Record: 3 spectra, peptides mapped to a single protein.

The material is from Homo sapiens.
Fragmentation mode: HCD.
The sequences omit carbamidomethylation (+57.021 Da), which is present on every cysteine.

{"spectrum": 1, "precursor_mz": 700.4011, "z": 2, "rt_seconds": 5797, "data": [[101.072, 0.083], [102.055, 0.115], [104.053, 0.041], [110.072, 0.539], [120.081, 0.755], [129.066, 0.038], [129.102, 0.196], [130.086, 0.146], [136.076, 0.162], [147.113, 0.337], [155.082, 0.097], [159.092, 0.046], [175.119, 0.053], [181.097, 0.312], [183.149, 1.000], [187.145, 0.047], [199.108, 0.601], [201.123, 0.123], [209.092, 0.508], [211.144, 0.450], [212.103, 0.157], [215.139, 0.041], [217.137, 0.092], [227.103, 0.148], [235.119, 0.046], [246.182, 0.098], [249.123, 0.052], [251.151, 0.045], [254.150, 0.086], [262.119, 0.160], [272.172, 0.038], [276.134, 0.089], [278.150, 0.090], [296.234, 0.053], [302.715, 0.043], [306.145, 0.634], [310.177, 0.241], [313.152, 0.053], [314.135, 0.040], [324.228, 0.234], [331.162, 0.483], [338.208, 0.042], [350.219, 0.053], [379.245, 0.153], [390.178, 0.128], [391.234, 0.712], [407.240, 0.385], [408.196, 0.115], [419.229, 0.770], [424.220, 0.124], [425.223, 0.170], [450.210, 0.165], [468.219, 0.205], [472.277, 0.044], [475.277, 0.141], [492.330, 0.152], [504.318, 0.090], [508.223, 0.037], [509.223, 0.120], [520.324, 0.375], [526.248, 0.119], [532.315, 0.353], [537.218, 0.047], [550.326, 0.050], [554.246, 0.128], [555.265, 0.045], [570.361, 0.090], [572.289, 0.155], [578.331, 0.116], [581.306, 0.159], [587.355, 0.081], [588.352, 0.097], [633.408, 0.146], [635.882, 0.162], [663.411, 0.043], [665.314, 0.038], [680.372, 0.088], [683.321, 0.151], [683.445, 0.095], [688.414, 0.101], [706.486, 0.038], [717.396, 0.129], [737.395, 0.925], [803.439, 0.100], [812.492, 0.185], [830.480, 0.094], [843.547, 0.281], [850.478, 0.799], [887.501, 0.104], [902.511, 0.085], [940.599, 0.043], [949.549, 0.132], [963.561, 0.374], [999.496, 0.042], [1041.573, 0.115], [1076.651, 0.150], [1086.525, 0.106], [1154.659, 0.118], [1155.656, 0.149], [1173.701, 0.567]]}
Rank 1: EPPLLLGVLHPNT
Probability: 99%
Ions assigned: 102.055 a1, 110.072 H immonium, 183.149 PL-CO internal, 199.108 a2, 209.092 b2-H2O, 211.144 PL internal, 212.103 PN internal, 227.103 b2, 235.119 HP internal, 251.151 LH internal, 306.145 b3-H2O, 313.152 y3-H2O, 314.135 y3-NH3, 324.228 PLL internal, 331.162 y3, 350.219 VLH internal, 407.240 GVLH internal, 419.229 b4-H2O, 450.210 y4-H2O, 468.219 y4, 532.315 b5-H2O, 550.326 b5, 581.306 y5, 587.355 y11++, 635.882 y12++, 663.411 b6, 680.372 y6, 737.395 y7, 850.478 y8, 963.561 y9, 1076.651 y10, 1173.701 y11

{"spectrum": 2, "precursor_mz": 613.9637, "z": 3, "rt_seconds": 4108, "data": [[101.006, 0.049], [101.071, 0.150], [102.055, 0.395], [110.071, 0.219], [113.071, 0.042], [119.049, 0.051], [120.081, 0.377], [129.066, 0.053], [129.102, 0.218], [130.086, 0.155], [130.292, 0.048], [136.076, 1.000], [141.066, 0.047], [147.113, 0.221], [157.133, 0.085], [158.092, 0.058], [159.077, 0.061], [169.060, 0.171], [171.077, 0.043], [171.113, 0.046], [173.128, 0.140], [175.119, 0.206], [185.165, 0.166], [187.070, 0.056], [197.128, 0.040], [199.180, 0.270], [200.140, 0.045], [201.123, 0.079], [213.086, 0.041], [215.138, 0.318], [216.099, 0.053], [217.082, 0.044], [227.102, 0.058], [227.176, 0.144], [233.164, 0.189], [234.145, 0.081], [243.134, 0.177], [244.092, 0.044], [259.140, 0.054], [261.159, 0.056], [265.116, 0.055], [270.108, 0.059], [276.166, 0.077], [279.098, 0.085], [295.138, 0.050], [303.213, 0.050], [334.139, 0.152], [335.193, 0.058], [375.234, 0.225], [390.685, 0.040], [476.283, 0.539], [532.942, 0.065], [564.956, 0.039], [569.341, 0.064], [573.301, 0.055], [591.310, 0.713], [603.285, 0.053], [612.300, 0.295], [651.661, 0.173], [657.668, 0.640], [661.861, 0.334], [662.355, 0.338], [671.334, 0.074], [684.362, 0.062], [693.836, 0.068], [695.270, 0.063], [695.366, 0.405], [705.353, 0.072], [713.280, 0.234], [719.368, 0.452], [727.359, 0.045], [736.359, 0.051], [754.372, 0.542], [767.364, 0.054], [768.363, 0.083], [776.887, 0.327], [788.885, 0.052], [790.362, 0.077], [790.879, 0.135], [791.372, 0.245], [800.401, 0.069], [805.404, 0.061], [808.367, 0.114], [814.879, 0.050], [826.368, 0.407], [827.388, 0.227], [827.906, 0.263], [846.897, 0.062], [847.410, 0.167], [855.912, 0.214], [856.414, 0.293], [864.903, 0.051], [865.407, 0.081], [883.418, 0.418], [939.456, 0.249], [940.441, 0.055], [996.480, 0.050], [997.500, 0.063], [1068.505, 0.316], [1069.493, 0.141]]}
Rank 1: EGTDDGRLLEYDTVTR
Probability: 99%
Ions assigned: 102.055 a1, 136.076 Y immonium, 158.092 y1-NH3, 159.077 a2, 169.060 b2-H2O, 173.128 TV-CO internal, 175.119 y1, 187.070 b2, 199.180 LL-CO internal, 201.123 TV internal, 215.138 LE-CO internal, 217.082 TD internal, 227.176 LL internal, 243.134 LE internal, 259.140 y2-NH3, 270.108 b3-H2O, 276.166 y2, 279.098 YD internal, 375.234 y3, 476.283 y4, 573.301 y5-H2O, 591.310 y5, 661.861 y11++, 713.280 b7-H2O, 719.368 y12++, 736.359 y6-H2O, 754.372 y6, 768.363 y13-NH3++, 776.887 y13++, 826.368 b8-H2O, 846.897 y15-H2O++, 847.410 y15-NH3++, 855.912 y15++, 856.414 y15++ isotope, 865.407 y7-H2O, 883.418 y7, 939.456 b9-H2O, 940.441 b9-NH3, 996.480 y8, 1068.505 b10-H2O, 1069.493 b10-NH3

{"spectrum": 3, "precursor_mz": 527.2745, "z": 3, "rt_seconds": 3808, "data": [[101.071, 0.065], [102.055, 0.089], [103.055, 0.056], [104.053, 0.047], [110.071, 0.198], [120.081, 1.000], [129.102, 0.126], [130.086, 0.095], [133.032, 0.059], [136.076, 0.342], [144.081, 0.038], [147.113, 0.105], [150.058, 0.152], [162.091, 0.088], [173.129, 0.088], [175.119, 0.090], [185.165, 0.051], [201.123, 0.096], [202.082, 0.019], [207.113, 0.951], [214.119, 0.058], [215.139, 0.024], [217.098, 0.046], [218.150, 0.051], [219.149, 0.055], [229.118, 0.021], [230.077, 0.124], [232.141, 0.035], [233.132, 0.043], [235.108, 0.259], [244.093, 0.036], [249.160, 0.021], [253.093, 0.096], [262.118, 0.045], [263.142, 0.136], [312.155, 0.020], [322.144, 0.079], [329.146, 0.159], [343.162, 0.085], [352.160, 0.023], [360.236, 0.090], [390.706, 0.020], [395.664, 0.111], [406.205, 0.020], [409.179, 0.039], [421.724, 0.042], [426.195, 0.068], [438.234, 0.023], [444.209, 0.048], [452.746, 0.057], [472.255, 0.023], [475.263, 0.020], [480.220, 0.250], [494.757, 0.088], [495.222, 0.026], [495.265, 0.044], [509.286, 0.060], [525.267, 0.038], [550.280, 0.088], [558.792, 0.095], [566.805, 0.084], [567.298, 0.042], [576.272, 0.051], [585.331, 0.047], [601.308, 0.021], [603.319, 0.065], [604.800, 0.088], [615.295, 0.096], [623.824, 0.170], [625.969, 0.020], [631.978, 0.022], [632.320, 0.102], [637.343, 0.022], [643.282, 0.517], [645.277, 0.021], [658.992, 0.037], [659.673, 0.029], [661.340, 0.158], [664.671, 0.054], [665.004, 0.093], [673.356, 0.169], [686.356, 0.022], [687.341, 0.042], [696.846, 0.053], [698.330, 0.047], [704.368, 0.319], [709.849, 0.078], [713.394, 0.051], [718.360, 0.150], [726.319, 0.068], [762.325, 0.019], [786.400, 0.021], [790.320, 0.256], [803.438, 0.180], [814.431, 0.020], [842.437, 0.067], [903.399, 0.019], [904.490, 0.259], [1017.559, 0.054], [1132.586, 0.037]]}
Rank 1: SFVNDLTVTQDGRK
Probability: 99%
Ions assigned: 101.071 Q immonium, 120.081 F immonium, 129.102 y1-H2O, 130.086 y1-NH3, 147.113 y1, 173.129 TV-CO internal, 201.123 TV internal, 202.082 ND-CO internal, 207.113 a2, 214.119 VN internal, 215.139 LT internal, 217.098 b2-H2O, 229.118 DL internal, 230.077 ND internal, 235.108 b2, 244.093 QD internal, 329.146 VND internal, 343.162 NDL internal, 360.236 y3, 444.209 NDLT internal, 452.746 y8++, 475.263 y4, 509.286 y9++, 566.805 y10++, 603.319 y5, 623.824 y11++, 673.356 y12++, 686.356 y6-H2O, 687.341 y6-NH3, 704.368 y6, 786.400 y7-NH3, 803.438 y7, 904.490 y8, 1017.559 y9, 1132.586 y10

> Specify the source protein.
Adipocyte plasma membrane-associated protein (APMAP, Q9HDC9).

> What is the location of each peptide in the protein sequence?
EPPLLLGVLHPNT (74-86), SFVNDLTVTQDGRK (198-211), EGTDDGRLLEYDTVTR (232-247).

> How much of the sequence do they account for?
43 of 416 residues, which is 10%.